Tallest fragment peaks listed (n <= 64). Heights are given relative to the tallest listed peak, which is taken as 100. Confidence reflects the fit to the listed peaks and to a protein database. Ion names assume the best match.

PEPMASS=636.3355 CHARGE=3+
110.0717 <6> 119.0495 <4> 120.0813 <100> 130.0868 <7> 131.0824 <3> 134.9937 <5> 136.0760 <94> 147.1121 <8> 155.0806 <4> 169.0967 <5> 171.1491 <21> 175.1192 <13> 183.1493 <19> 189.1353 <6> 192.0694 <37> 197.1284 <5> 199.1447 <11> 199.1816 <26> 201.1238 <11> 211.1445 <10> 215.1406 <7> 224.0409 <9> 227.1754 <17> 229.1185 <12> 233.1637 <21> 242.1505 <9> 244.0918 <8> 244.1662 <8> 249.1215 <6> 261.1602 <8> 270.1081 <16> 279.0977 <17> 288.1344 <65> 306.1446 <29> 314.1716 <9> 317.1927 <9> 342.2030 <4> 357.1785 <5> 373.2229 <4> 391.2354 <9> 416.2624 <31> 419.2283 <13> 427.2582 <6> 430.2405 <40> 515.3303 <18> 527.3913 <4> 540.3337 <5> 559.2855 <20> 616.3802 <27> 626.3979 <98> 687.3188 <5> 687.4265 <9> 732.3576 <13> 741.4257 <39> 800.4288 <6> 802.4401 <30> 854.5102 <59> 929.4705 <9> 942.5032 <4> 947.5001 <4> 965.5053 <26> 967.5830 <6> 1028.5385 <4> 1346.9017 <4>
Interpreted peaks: y_1+ 189.1353; y_2+ 317.1927; y_3+ 416.2624; y_4+ 515.3303; y_5+ 616.3802; y_7+ 802.4401; y_8+ 965.5053; b_2+ 227.1754; b_6+ 732.3576; b_8+ 942.5032; y_8-H2O+ 947.5001; a_2+ 199.1816; int(LEN) 357.1785; F immonium 120.0813; Y immonium 136.0760
ID: ILENFDPIYDATVVQR(+14.02) 85% / none of these 15%
Molecular formula: C87H135N21O27; Error: +0.5 ppm; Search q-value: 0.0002; Protein: Glutamyl-tRNA(Gln) amidotransferase subunit A (gatA, O06491); Protein positions: 95-110; Taxon: Bacillus subtilis; Stretches of unproven order: E3-D6, P7-I8, D10-A11

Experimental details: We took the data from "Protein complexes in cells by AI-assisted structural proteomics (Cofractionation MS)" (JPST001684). The sample was sourced from Bacillus subtilis subsp. subtilis str. 168. Experimental condition: strain: 168. Proteins were subjected to digestion with trypsin. Instrument for these spectra: Q Exactive.